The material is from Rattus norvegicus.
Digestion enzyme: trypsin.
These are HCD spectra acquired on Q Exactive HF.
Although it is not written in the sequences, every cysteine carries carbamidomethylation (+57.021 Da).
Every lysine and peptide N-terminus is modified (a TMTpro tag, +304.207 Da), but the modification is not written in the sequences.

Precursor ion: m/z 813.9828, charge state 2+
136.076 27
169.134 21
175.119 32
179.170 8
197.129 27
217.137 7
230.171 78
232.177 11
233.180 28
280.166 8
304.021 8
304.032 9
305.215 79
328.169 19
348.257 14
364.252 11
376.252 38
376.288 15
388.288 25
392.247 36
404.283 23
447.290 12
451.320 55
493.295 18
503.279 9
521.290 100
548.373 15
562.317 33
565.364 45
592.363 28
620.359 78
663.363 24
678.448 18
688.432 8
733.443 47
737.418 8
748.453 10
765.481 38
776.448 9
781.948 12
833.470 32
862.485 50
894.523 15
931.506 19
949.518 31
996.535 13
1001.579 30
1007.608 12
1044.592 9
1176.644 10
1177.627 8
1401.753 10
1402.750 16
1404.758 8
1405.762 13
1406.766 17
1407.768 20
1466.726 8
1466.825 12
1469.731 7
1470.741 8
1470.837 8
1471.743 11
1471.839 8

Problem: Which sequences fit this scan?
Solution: SEVLESLNK
Confidence: near certain

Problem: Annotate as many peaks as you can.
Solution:
451.320 → y1
565.364 → y2
678.448 → y3
765.481 → y4
894.523 → y5
1007.608 → y6
392.247 → b1
521.290 → b2
620.359 → b3
733.443 → b4
862.485 → b5
949.518 → b6
1176.644 → b8
748.453 → y4-NH3
503.279 → b2-H2O
931.506 → b6-H2O
1044.592 → b7-H2O
364.252 → a1
493.295 → a2
592.363 → a3
305.215 → cleaved tag

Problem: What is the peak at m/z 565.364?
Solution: At m/z 565.364: y2, corresponding to the last 2 residues (NK), charge 1+.

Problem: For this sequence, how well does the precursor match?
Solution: Calculation gives m/z 813.9815, hence an error of +1.5 ppm.

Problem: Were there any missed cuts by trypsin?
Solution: None present.

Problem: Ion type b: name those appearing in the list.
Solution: b1, b2, b3, b4, b5, b6 and b8.